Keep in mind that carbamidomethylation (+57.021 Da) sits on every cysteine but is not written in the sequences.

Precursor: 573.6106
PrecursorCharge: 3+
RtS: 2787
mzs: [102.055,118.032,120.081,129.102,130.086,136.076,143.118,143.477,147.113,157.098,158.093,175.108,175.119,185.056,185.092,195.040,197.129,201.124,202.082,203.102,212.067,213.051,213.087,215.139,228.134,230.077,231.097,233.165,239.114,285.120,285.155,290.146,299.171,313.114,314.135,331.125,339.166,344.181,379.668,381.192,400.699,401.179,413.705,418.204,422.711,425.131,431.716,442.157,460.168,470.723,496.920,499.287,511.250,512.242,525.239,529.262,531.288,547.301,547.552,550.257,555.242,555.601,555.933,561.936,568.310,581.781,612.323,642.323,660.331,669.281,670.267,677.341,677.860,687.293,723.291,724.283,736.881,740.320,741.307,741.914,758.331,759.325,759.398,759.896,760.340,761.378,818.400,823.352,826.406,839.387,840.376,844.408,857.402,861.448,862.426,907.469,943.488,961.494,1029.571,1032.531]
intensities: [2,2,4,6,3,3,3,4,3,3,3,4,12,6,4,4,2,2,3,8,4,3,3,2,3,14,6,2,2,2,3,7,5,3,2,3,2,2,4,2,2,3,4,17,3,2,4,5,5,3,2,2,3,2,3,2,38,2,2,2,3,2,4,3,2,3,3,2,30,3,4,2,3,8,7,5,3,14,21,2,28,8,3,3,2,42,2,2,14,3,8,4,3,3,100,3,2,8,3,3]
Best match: DNTELNAVTTELQDR [0.99]
Chemical formula: C69H115N21O30 | Calculated monoisotopic mass: 1717.8119 Da | Precursor error: -1.1 ppm | Intensity explained: 73% | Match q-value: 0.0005 | Protein: Chromosome condensation protein dpy-27 (dpy-27, P48996) | Position in protein: 546-560 | Taxon: Caenorhabditis elegans | Measured neutral mass: 1717.810 Da
Peaks accounted for:
immonium E 102.055
y(1)-NH3 158.093
int TT-CO 175.108
y(1) 175.119
int TT-H2O 185.092
int VT 201.124
a(2) 202.082
int TT 203.102
b(2)-H2O 212.067
b(2)-NH3 213.051
int TE-H2O 213.087
int LN 228.134
b(2) 230.077
int TE 231.097
int NAV 285.155
y(2) 290.146
int LNA 299.171
b(3)-H2O 313.114
b(3) 331.125
int TEL 344.181
y(6)^2 381.192
y(3)-NH3 401.179
y(3) 418.204
y(7)-H2O^2 422.711
y(7)^2 431.716
b(4)-H2O 442.157
b(4) 460.168
y(4) 531.288
b(5)-H2O 555.242
y(5)-H2O 642.323
y(5) 660.331
b(6)-H2O 669.281
b(6)-NH3 670.267
b(6) 687.293
b(7)-H2O 740.320
b(7)-NH3 741.307
b(7) 758.331
y(6) 761.378
b(8)-H2O 839.387
b(8)-NH3 840.376
y(7)-H2O 844.408
b(8) 857.402
y(7) 862.426
y(8)-H2O 943.488
y(8) 961.494
y(9) 1032.531

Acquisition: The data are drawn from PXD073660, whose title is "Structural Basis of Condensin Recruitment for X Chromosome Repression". The material is from Caenorhabditis elegans. Sample details: treatment: BS3 cross-linking; dose: 0.5 mM BS3; extract: in-gel trypsin digest of cross-linked bands. Enzymatic digestion was performed using trypsin. Acquisition instrument: Orbitrap Ascend.